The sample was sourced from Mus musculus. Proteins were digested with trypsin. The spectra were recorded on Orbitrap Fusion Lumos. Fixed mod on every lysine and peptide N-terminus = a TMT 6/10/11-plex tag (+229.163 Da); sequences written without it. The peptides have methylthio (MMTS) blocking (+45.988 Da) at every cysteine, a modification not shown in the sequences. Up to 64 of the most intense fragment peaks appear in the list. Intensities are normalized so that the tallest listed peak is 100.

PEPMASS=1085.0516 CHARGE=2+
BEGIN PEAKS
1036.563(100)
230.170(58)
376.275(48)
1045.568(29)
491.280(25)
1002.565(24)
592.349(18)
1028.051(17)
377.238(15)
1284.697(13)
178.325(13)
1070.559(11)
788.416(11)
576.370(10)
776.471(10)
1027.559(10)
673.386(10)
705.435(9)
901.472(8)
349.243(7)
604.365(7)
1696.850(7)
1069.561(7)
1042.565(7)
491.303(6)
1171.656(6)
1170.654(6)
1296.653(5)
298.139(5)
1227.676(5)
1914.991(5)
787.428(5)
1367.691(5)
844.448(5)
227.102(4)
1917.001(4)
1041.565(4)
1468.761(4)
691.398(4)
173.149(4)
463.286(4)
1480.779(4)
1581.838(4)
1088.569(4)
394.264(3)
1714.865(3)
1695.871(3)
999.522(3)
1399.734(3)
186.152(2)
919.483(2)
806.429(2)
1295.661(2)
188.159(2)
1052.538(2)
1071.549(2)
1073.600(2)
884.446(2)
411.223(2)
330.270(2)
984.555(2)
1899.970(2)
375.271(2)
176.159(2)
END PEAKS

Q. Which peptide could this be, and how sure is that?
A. FNIS[+79.9663]NGGPAPEAITDK [confident]

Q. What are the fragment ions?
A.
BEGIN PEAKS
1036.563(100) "?"
230.170(58) "whole tag"
376.275(48) "y1"
1045.568(29) "?"
491.280(25) "b2"
1002.565(24) "y7"
592.349(18) "y3"
1028.051(17) "?"
377.238(15) "b1"
1284.697(13) "y11"
178.325(13) "?"
1070.559(11) "?"
788.416(11) "?"
576.370(10) "a3"
776.471(10) "y5"
1027.559(10) "?"
673.386(10) "b4-H3PO4"
705.435(9) "y4"
901.472(8) "b7-H3PO4"
349.243(7) "a1"
604.365(7) "b3"
1696.850(7) "?"
1069.561(7) "b9-H3PO4"
1042.565(7) "?"
491.303(6) "y2"
1171.656(6) "y9 M+1"
1170.654(6) "y9"
1296.653(5) "?"
298.139(5) "int. APE"
1227.676(5) "y10"
1914.991(5) "?"
787.428(5) "b5-H3PO4"
1367.691(5) "?"
844.448(5) "b6-H3PO4"
227.102(4) "int. PE"
1917.001(4) "?"
1041.565(4) "?"
1468.761(4) "?"
691.398(4) "?"
173.149(4) "?"
463.286(4) "a2"
1480.779(4) "?"
1581.838(4) "?"
1088.569(4) "?"
394.264(3) "?"
1714.865(3) "?"
1695.871(3) "?"
999.522(3) "?"
1399.734(3) "?"
186.152(2) "?"
919.483(2) "?"
806.429(2) "?"
1295.661(2) "b11-H3PO4"
188.159(2) "?"
1052.538(2) "?"
1071.549(2) "?"
1073.600(2) "y8"
884.446(2) "?"
411.223(2) "int. PEAI"
330.270(2) "?"
984.555(2) "y7-H2O"
1899.970(2) "?"
375.271(2) "?"
176.159(2) "?"
END PEAKS

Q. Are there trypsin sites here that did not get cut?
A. Missed sites: 0.

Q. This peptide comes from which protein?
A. Phosphoglucomutase-1 (Pgm1, Q9D0F9), residues 131 to 146.

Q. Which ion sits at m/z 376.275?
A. Assignment for m/z 376.275: y1, i.e. the last residue (K), charge 1+.

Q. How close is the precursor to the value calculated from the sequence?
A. With a calculated m/z of 1085.0533, the error comes to -1.6 ppm.